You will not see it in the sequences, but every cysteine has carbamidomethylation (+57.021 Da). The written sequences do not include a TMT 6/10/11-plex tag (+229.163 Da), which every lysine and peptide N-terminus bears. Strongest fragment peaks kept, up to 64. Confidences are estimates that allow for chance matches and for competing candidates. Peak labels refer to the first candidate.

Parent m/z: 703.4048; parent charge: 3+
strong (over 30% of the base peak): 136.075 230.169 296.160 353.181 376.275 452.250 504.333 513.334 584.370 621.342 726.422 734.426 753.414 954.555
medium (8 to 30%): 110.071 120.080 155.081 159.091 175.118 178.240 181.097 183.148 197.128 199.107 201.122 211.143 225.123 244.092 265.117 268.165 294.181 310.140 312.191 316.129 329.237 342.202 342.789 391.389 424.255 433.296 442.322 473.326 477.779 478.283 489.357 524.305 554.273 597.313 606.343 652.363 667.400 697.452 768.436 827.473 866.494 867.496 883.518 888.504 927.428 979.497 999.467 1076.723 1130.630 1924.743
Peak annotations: y1 +K 376.275 | y2 +G 433.296 | y3 +A 504.333 | y4 +Y 667.400 | y5 +T 768.436 | b1 +V 329.237 | b3 +YE 621.342 | b4 +I 734.426 | b6 +PG 888.504 | b8 +LE 1130.630 | int(IPG) 268.165 | int(PIT-H2O) 294.181 | int(PIT) 312.191 | immonium Y 136.075 | intact tag 230.169
Top candidate: VYEIPGLEPITYAGK
Estimated confidence: confident, 99%
Alternative assignments: none
Modifications: only the fixed ones
Elemental formula: C94[13C]8H160N18[15N]2O27
Calculated mass: 2107.1971 Da
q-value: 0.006
Protein: Large ribosomal subunit protein mL37 (MRPL37, A0ABI7YJE5)
Residues: 49-63
Looks chimeric with: AFTGFIVEADTPGVQIGR [z=3] - y1 175.118 | b4 606.343 | y7 726.422 | b5 753.414 | y8 827.473 | b6 866.494

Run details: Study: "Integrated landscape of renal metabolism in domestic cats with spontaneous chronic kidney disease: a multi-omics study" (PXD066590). The sample under study is from Felis catus. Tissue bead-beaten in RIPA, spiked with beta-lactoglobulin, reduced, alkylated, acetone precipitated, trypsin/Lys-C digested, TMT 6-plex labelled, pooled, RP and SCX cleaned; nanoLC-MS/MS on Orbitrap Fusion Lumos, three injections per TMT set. Sample details: material: kidney cortex. Cleaved with trypsin. The mass spectrometer used for acquisition was Orbitrap Fusion Lumos.